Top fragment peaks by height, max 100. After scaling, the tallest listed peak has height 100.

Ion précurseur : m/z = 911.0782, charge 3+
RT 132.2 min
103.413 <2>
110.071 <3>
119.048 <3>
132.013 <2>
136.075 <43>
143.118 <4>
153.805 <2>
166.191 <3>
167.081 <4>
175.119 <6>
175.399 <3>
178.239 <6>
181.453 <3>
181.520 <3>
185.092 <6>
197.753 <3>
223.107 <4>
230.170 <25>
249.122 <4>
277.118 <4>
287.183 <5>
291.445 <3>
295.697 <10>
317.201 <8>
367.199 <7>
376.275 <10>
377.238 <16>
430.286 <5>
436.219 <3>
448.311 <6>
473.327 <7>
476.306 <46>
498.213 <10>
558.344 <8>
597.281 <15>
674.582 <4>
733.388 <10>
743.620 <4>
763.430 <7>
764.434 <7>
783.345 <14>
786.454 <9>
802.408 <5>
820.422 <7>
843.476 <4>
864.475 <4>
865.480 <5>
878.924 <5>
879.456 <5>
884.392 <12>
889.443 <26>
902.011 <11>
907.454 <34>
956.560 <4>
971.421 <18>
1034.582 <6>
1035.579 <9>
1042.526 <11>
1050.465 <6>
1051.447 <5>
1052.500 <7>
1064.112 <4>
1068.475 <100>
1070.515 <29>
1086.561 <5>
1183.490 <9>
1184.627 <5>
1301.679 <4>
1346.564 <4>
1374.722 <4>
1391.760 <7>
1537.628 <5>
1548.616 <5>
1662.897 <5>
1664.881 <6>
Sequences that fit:
1. [TMT6plex]-FVPC[Carbamidomethyl]SSYIDSYDPSTGEVYC[Carbamidomethyl]R - confident, 99%
Calculated monoisotopic mass: 2730.2145 Da; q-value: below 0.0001; Source protein: Aldehyde dehydrogenase domain-containing protein (ALDH8A1, A0ABI7X8L8); Protein's organism: Felis catus; Precursor neutral mass: 2730.213 Da; Residues whose order the peaks leave open: P3-C4, D9-S10, Y11-D12, G16-E17, Y19-C20
What each peak is: 136.075 (immonium Y) | 167.081 (internal PS-H2O) | 175.119 (y1) | 185.092 (internal PS) | 230.170 (intact tag) | 377.238 (b1) | 448.311 (a2) | 476.306 (b2) | 498.213 (y3) | 597.281 (y4) | 733.388 (b4) | 783.345 (y6) | 802.408 (b5-H2O) | 820.422 (b5) | 879.456 (a6) | 884.392 (y7) | 889.443 (b6-H2O) | 907.454 (b6) | 971.421 (y8) | 1042.526 (a7) | 1050.465 (y9-H2O) | 1051.447 (y9-NH3) | 1052.500 (b7-H2O) | 1068.475 (y9) | 1070.515 (b7) | 1346.564 (y11) | 1548.616 (y13)

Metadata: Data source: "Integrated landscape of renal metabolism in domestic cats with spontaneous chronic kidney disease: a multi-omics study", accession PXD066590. Sample source (organism): Felis catus. Sample details: material: kidney cortex. Protein digestion was performed with trypsin. Instrument = Orbitrap Fusion Lumos.